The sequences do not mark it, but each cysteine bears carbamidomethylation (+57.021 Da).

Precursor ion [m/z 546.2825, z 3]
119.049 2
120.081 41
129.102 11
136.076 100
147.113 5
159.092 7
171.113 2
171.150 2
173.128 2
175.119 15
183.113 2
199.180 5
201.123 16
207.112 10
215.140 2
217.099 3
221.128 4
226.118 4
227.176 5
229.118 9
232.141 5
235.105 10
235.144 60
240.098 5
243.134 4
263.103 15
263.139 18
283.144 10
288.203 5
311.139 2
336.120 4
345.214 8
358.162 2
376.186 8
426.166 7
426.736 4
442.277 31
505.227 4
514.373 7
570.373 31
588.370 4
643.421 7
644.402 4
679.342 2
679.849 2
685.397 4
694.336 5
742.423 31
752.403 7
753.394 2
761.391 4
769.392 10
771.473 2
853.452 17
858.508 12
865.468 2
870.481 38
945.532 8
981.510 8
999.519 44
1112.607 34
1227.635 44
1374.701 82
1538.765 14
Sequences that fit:
* VYFDIEQGDKPLGR [99%]
Mods: none; Chemical formula: C74H113N19O23; Monoisotopic mass: 1635.8257 Da; Precursor error: -0.0 ppm; Intensity explained: 80%; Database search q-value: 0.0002; Protein's organism: Sordaria macrospora; Precursor neutral mass: 1635.826 Da
Fragment ions:
- imm Y, 136.076
- y12, 1374.701
- a2, 235.144
- y9, 999.519
- y11, 1227.635
- imm F, 120.081
- y8, 870.481
- y10, 1112.607
- y4, 442.277
- y7, 742.423
- y5, 570.373
- b2, 263.139
- y8-NH3, 853.452
- internal-DI-CO, 201.123
- internal-FD, 263.103
- y1, 175.119
- internal-YF-CO, 283.144
- y13(2+), 769.392
- internal-DI, 229.118
- y9-H2O, 981.510
- internal-FDI, 376.186
- internal-YFD, 426.166
- y2, 232.141
- y8-H2O(2+), 426.736
- y6, 685.397
- internal-IE, 243.134
- internal-FDIE, 505.227
- internal-YF, 311.139
- internal-IE-CO, 215.140
- internal-LG, 171.113
- y12-NH3(2+)+i, 679.849
- internal-DIE, 358.162
- y12-NH3(2+), 679.342

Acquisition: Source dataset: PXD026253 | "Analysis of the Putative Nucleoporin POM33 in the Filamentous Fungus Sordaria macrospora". Species of origin: Sordaria macrospora. The study asks which proteins interact with the putative nucleoporin POM33 in Sordaria macrospora, and whether it anchors the STRIPAK complex. TagRFP-T pulldowns from a POM33-TagRFP-T complemented deletion strain were compared with a free TagRFP-T control strain, with three biological replicates in two independent experiments, followed by label-free quantification. Experimental condition: material: mycelium; medium: biomalt maize medium (BMM), liquid; time: 3 days growth; extract: anti-TagRFP-T pulldown, in-gel tryptic digest. Proteolytic enzyme: trypsin. For these measurements the instrument was Q Exactive HF. Fragment peaks have been charge-reduced to 1+ wherever their charge could be determined.